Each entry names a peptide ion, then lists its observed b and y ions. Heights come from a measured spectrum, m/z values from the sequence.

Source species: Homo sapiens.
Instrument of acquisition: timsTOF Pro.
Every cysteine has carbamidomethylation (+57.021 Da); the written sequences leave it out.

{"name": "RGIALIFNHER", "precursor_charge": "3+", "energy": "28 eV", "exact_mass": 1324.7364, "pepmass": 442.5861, "peak_list": [[304.162, 253, "y2"], [398.251, 672, "b4"], [441.220, 288, "y3"], [511.335, 1000, "b5"], [555.263, 585, "y4"], [624.419, 341, "b6"], [702.332, 795, "y5"], [815.416, 258, "y6"], [885.531, 502, "b8"]]}

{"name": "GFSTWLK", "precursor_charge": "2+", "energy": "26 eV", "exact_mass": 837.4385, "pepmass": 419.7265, "peak_list": [[260.197, 148, "y2"], [446.276, 419, "y3"], [547.324, 256, "y4"], [634.356, 1000, "y5"], [692.340, 145, "b6"], [781.424, 254, "y6"]]}

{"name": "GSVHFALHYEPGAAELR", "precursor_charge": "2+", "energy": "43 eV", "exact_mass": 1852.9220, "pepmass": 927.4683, "peak_list": [[381.188, 898, "b4"], [488.283, 873, "y4"], [528.257, 432, "b5"], [599.294, 1000, "b6"], [712.378, 627, "b7"], [713.394, 483, "y7"], [842.437, 949, "y8"], [849.437, 424, "b8"], [1005.500, 678, "y9"], [1141.542, 203, "b10"], [1142.559, 568, "y10"], [1255.643, 347, "y11"], [1326.680, 652, "y12"], [1473.749, 491, "y13"]]}

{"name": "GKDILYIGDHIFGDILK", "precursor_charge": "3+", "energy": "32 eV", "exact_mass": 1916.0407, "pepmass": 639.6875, "peak_list": [[260.197, 178, "y2"], [301.151, 279, "b3"], [373.281, 310, "y3"], [414.235, 140, "b4"], [471.774, 227, "y8²⁺"], [527.319, 318, "b5"], [529.287, 452, "y9²⁺"], [545.329, 147, "y5"], [556.790, 212, "b10²⁺"], [557.798, 315, "y10²⁺"], [613.332, 331, "b11²⁺"], [614.340, 333, "y11²⁺"], [686.867, 354, "b12²⁺"], [690.382, 189, "b6"], [692.398, 1000, "y6"], [695.872, 677, "y12²⁺"], [752.414, 444, "y13²⁺"], [772.891, 202, "b14²⁺"], [803.466, 158, "b7"], [805.482, 132, "y7"], [808.956, 261, "y14²⁺"], [866.469, 824, "y15²⁺"], [942.541, 217, "y8"], [975.515, 163, "b9"], [1057.568, 129, "y9"], [1114.589, 93, "y10"], [1225.658, 289, "b11"], [1227.673, 88, "y11"], [1503.821, 137, "y13"]]}

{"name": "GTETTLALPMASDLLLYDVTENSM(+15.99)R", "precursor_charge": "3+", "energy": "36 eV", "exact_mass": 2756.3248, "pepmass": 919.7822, "peak_list": [[389.167, 454, "b4"], [409.186, 1000, "y3"], [603.298, 203, "b6"], [652.272, 853, "y5"], [674.336, 521, "b7"], [753.320, 521, "y6"], [787.420, 521, "b8"], [852.388, 282, "y7"], [967.415, 227, "y8"], [985.964, 981, "y17²⁺"], [1078.024, 558, "y19²⁺"], [1086.550, 276, "b11"], [1130.478, 466, "y9"], [1235.614, 117, "y22²⁺"], [1243.562, 123, "y10"], [1356.646, 258, "y11"], [1401.693, 374, "b14"], [1514.777, 368, "b15"]]}

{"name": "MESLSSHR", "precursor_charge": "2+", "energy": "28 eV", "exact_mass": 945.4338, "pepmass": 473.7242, "peak_list": [[261.090, 665, "b2"], [399.210, 604, "y3"], [486.242, 906, "y4"], [599.326, 1000, "y5"], [686.358, 523, "y6"], [815.401, 731, "y7"]]}

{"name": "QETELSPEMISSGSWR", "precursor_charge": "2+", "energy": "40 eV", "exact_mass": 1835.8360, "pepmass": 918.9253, "peak_list": [[258.108, 585, "b2"], [361.198, 550, "y2"], [488.199, 357, "b4"], [592.284, 509, "y5"], [601.283, 444, "b5"], [679.316, 509, "y6"], [688.315, 415, "b6"], [792.400, 643, "y7"], [923.440, 310, "y8"], [1149.536, 1000, "y10"], [1158.535, 333, "b10"], [1236.568, 380, "y11"], [1349.652, 158, "y12"], [1579.742, 497, "y14"]]}